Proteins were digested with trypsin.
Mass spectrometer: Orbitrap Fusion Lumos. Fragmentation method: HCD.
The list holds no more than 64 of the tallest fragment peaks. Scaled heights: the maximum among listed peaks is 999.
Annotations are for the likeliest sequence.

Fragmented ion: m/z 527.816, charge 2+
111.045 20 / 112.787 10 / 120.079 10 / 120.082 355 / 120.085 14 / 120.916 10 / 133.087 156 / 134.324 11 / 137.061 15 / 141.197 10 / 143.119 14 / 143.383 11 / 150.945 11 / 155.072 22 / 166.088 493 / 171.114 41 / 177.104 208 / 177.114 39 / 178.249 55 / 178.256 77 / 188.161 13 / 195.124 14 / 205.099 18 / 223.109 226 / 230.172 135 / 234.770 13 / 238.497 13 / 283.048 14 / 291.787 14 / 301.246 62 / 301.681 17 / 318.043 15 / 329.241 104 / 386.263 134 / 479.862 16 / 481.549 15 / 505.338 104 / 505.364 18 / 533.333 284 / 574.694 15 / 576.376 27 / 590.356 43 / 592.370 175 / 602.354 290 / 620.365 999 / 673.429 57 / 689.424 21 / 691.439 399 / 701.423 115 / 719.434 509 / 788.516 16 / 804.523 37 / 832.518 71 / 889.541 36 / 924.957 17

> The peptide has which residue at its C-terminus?
Phenylalanine (F).

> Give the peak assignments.
166.088 y1 +F, 223.109 y2 +G, 329.241 b1 +[+229.1629]-V, 386.263 b2 +G, 533.333 b3 +F, 620.365 b4 +S, 719.434 b5 +V, 832.518 b6 +I, 889.541 b7 +G, 205.099 y2-H2O, 602.354 b4-H2O, 701.423 b5-H2O, 301.246 a1, 505.338 a3, 592.370 a4, 691.439 a5, 804.523 a6, 143.119 int IG-CO, 171.114 int IG, 120.082 Imm-F, 230.172 cleaved tag

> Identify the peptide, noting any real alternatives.
[+229.1629]-VGFSVIGF - 0.99

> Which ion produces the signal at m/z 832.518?
m/z 832.518 corresponds to b6, i.e. the first 6 residues (VGFSVI), charge 1+.